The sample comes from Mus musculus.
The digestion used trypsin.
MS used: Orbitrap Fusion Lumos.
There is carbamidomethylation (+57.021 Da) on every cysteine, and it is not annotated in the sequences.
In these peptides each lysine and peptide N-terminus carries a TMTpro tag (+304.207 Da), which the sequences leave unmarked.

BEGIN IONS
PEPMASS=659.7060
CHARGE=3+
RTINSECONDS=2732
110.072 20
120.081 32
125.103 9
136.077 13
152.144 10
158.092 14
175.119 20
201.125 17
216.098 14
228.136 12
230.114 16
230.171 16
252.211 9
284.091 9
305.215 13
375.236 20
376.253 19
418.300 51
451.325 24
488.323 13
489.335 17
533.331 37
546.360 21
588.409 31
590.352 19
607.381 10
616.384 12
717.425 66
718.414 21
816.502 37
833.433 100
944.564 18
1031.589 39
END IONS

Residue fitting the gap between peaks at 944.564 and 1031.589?
The residue matching the gap of 87.025 is serine (S), residue mass 87.032.

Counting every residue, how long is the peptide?
The peptide has 15 residues.

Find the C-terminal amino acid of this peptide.
Arginine [R].

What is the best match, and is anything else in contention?
IDGQDISQVTQISLR
Confidence: very high

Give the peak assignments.
* 833.433 = b5
* 717.425 = y6
* 418.300 = b1
* 1031.589 = y9
* 816.502 = y7
* 533.331 = b2
* 718.414 = b4
* 175.119 = y1
* 375.236 = y3
* 590.352 = b3
* 944.564 = y8
* 201.125 = internal-IS
* 230.114 = internal-TQ
* 158.092 = y1-NH3
* 216.098 = internal-SQ
* 488.323 = y4
* 305.215 = whole tag
* 616.384 = y5
* 228.136 = internal-QV

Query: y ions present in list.
y1, y3, y4, y5, y6, y7, y8 and y9.